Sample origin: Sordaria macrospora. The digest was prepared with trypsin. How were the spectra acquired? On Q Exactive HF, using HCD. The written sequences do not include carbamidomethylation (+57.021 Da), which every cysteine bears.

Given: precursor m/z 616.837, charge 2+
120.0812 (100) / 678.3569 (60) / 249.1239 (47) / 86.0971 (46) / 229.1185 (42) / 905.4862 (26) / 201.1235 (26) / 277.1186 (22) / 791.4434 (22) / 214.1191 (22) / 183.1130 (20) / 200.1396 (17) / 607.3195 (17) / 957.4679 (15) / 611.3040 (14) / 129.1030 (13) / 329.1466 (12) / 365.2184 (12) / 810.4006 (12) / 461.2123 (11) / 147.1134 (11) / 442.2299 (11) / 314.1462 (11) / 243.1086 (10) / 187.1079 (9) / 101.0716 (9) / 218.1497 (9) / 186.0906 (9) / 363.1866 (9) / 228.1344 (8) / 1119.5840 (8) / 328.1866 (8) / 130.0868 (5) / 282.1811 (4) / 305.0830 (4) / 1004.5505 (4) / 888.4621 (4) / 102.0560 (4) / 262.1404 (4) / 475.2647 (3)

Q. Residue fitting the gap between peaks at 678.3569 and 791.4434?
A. A difference of 113.0865 is observed; it matches leucine or isoleucine (L/I), residue mass 113.0841.

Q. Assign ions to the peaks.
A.
m/z 147.11: y1
m/z 218.15: y2
m/z 365.22: y3
m/z 607.32: y5
m/z 678.36: y6
m/z 791.44: y7
m/z 905.49: y8
m/z 1004.55: y9
m/z 1119.58: y10
m/z 229.12: b2
m/z 328.19: b3
m/z 442.23: b4
m/z 129.10: y1-18
m/z 130.09: y1-17
m/z 200.14: y2-18
m/z 475.26: y4-18
m/z 888.46: y8-17
m/z 201.12: a2
m/z 214.12: VN internal
m/z 228.13: NI internal
m/z 243.11: NQ internal
m/z 314.15: ANQ internal
m/z 329.15: DVN internal
m/z 461.21: ANQF internal
m/z 86.10: imm L/I
m/z 101.07: imm Q
m/z 120.08: imm F

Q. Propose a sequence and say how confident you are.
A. LDVNIANQFAK
Probability correct: 99%

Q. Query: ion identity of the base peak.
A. m/z 120.0812: imm F, the immonium ion of phenylalanine.

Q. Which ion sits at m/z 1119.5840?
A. That's y10 at m/z 1119.5840, in other words the last 10 residues (DVNIANQFAK), charge 1+.